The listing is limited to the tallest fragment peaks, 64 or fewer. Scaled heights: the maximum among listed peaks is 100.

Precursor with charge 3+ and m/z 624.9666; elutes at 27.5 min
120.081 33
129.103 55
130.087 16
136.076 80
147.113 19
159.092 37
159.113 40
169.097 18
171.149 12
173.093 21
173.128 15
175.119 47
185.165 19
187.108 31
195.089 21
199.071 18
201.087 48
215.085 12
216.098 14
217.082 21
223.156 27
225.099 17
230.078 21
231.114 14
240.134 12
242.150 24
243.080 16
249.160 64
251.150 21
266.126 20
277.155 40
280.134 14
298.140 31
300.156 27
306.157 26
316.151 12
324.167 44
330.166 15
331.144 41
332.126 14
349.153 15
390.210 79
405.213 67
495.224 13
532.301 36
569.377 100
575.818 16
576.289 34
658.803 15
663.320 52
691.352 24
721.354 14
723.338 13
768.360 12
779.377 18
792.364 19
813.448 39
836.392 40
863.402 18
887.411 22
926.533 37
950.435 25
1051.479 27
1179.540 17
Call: VSELAGHQTSAESWGTGR
Certainty: 99%
Modifications: none; Calculated mass: 1871.8762 Da; Matched intensity: 34%; Backbone bonds with an ion: 13 of 17; Protein match: Large ribosomal subunit protein uL4 (Rpl4, Q9D8E6); Location: 54-71; Peptide ends: one end was not made by the enzyme
Assigned peaks: y1 (175.119), y4 (390.210), y5 (576.289), y6 (663.320), y7 (792.364), y8 (863.402), y9 (950.435), y10 (1051.479), y11 (1179.540), y12^2 (658.803), y15^2 (779.377), y17^2 (887.411), b2 (187.108), b3 (316.151), y5-NH3^2 (280.134), b2-H2O (169.097), b3-H2O (298.140), a2 (159.113), GTG internal (216.098), LAG internal (242.150), AGH internal (266.126), SEL internal (330.166), immonium W (159.092)

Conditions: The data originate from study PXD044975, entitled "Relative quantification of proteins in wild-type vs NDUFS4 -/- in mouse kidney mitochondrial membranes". Material from Mus musculus was analysed. Experimental condition: material: kidney mitochondrial membranes; genotype: wild type; health: healthy; time: age 4-5 weeks. Peptides were produced with trypsin as the protease. Fragmentation by HCD; spectra measured on Q Exactive HF.